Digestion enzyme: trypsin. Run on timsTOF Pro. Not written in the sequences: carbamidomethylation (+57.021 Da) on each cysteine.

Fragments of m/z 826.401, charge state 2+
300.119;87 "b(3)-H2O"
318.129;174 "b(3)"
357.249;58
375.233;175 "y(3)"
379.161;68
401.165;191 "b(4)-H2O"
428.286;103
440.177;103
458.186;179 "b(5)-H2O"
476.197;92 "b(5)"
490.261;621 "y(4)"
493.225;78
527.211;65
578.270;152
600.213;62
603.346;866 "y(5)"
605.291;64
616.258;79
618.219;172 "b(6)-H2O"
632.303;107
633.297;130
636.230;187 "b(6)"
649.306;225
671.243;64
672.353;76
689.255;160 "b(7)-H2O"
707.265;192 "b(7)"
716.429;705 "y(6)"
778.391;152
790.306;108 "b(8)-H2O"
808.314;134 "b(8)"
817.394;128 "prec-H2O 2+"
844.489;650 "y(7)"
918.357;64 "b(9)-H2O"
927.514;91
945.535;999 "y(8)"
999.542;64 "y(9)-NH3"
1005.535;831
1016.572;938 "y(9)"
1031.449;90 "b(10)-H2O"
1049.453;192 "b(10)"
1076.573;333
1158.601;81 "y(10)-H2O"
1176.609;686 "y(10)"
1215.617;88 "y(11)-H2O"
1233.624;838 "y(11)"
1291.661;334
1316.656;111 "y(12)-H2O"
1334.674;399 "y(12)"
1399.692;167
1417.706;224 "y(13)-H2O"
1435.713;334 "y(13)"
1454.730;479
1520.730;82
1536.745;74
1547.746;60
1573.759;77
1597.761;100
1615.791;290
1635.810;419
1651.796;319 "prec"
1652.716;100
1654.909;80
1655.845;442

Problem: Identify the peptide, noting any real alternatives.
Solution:
1. TDTTGCATQIIDVTR (99%)

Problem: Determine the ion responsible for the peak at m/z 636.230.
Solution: The annotation at m/z 636.230 is b(6), which stands for the first 6 residues (TDTTGC), charge 1+.

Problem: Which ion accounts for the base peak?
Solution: m/z 945.535 = y(8); the last 8 residues (TQIIDVTR), charge 1+.